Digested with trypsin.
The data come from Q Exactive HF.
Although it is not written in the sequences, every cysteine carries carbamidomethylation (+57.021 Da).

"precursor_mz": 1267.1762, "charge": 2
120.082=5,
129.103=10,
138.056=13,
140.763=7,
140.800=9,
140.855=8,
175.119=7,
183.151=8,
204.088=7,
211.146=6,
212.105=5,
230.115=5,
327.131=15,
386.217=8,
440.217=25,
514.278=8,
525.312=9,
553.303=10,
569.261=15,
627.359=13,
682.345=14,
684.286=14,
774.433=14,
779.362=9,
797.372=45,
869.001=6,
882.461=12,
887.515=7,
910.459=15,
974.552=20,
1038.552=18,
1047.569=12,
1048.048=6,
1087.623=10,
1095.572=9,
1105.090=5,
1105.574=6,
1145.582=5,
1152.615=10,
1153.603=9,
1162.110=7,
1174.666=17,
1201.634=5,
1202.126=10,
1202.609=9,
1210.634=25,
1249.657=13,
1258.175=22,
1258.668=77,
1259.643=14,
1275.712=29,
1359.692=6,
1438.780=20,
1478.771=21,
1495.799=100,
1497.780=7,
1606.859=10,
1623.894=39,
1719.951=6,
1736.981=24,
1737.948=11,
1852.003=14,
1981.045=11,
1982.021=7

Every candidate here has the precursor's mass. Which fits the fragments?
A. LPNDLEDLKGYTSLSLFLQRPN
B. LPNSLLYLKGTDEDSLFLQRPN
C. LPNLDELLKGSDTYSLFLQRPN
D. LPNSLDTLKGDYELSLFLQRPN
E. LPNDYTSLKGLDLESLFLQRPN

A: LPNDLEDLKGYTSLSLFLQRPN. Match counts for b and y ions: 31 for A, 13 for B, 16 for C, 14 for D and 14 for E.

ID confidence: very high, 99%
Peak annotations: imm. F (120.08), a2 (183.15), b2 (211.15), y2-H2O (212.11), y2 (230.12), internal PND (327.13), y3 (386.22), b4 (440.22), y4 (514.28), b5 (553.30), internal PNDLE (569.26), y5 (627.36), b6 (682.35), internal PNDLED (684.29), y6 (774.43), b7-H2O (779.36), b7 (797.37), y15++ (869.00), a8 (882.46), y7 (887.52), b8 (910.46), y8 (974.55), b9 (1038.55), y18++ (1047.57), y9 (1087.62), b10 (1095.57), y19++ (1105.09), b20++ (1152.62), y20-NH3++ (1153.60), y20++ (1162.11), y10 (1174.67), y21-H2O++ (1201.63), y21-NH3++ (1202.13), y21++ (1210.63), precursor-H2O++ (1258.18), precursor-NH3++ (1258.67), y11 (1275.71), b12 (1359.69), y12 (1438.78), y13-NH3 (1478.77), y13 (1495.80), y14-NH3 (1606.86), y14 (1623.89), y15-NH3 (1719.95), y15 (1736.98), y16 (1852.00), y17 (1981.05)